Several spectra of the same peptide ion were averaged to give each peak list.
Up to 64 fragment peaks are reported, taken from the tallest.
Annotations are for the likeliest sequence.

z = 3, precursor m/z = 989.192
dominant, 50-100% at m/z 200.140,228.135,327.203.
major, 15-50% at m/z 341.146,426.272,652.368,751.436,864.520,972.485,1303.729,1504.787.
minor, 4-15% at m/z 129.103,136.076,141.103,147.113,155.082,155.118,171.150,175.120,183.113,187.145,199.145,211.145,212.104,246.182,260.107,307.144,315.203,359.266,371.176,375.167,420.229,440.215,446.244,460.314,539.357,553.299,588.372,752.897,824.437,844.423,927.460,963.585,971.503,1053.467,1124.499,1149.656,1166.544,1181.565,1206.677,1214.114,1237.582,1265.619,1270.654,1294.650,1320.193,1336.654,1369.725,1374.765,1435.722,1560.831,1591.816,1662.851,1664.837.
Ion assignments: [(147.113, "y1"), (246.182, "y2"), (359.266, "y3"), (460.314, "y4"), (588.372, "y5"), (751.436, "y6"), (864.520, "y7"), (963.585, "y8"), (1149.656, "y10"), (1206.677, "y11"), (1303.729, "y12"), (652.368, "y12++"), (1374.765, "y13"), (1560.831, "y15"), (1214.114, "y24++"), (1270.654, "y25++"), (1320.193, "y26++"), (1369.725, "y27++"), (228.135, "b2"), (327.203, "b3"), (426.272, "b4"), (539.357, "b5"), (1591.816, "b16"), (1662.851, "b17"), (129.103, "y1-H2O"), (200.140, "a2"), (155.082, "internal-PG"), (171.150, "internal-VV-CO"), (199.145, "internal-VV"), (212.104, "internal-PGG"), (341.146, "internal-PGGE"), (440.215, "internal-PGGEV"), (553.299, "internal-PGGEVI"), (136.076, "immonium Y")]
Best hit: NIVVLTDNAGHTGIGEAPGGEVIYQTLVK 0.99
Formula: C131H213N35O43
Share of listed intensity explained: 70%
Order taken from the database: N1-I2, T6-I14, G15-E16, G20-E21

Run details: The sample material stems from Escherichia coli. The experiment used HCD for fragmentation.